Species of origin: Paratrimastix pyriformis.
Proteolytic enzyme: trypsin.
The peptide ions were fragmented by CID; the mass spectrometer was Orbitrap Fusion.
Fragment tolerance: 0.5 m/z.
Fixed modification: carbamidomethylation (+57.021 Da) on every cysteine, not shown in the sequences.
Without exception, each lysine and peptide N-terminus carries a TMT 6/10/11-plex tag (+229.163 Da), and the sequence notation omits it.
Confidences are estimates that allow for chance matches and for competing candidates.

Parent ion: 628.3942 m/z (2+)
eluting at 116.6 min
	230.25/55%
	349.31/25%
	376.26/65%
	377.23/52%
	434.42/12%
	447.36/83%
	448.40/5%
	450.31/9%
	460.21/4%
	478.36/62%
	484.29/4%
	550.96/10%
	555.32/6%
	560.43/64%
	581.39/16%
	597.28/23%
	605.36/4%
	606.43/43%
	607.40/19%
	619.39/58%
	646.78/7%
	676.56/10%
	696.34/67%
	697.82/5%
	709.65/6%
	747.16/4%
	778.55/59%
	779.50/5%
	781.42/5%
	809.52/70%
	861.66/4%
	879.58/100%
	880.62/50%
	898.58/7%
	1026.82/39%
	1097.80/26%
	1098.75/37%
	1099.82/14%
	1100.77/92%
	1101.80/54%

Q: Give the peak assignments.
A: a1 (349.31) | y1 (376.26) | y2 (447.36) | y2 isotope (448.40) | a2 (450.31) | b2-H2O (460.21) | b2 (478.36) | y3 (560.43) | a3 (597.28) | precursor-H2O++ (619.39) | b4 (696.34) | y5 (778.55) | y5 isotope (779.50) | a5 (781.42) | b5 (809.52) | y6-H2O (861.66) | y6 (879.58)

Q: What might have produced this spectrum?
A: FTFALAK
Probability correct: 98%

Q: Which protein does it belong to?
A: RNA polymerase (PAPYR_3626, A0ABQ8UP68), residues 139 to 145.

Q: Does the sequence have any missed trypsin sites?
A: No site was missed.

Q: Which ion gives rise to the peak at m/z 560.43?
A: m/z 560.43 is identified as y3, representing the last 3 residues (LAK), charge 1+.

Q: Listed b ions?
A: b2, b4 and b5.